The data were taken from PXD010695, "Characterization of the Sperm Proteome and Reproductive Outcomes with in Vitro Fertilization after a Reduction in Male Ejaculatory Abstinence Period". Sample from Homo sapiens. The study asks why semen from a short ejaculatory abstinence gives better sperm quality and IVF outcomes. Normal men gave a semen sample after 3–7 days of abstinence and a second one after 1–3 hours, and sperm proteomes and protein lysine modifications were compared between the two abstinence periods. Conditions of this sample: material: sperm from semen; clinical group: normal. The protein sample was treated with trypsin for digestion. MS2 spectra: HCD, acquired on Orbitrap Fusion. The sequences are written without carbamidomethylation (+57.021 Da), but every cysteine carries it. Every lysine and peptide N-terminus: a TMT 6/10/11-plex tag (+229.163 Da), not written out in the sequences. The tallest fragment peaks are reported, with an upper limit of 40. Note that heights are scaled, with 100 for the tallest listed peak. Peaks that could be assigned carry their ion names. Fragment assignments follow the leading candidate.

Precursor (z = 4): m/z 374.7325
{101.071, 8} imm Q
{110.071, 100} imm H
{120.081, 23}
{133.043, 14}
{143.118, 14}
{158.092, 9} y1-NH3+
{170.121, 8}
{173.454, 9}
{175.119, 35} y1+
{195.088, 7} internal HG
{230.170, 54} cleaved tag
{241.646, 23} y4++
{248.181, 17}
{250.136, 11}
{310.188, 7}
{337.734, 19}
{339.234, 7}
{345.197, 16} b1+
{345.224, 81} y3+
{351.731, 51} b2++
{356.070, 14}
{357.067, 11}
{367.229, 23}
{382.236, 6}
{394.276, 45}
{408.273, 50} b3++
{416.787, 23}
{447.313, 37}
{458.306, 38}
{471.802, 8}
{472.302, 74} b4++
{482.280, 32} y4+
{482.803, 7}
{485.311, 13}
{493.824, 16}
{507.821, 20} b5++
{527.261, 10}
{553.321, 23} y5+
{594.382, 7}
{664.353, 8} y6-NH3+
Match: DKLQAHGIR
Chance of being right: 0.99
Elemental formula: C60[13C]8H116N18[15N]2O17
Intensity explained: 60%
Bonds covered: 7 of 8
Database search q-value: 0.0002
Protein match: Uridine 5'-monophosphate synthase (UMPS, P11172)
Residues: 161-169
Measured neutral mass: 1494.901 Da
Order not shown by the fragments: G7-I8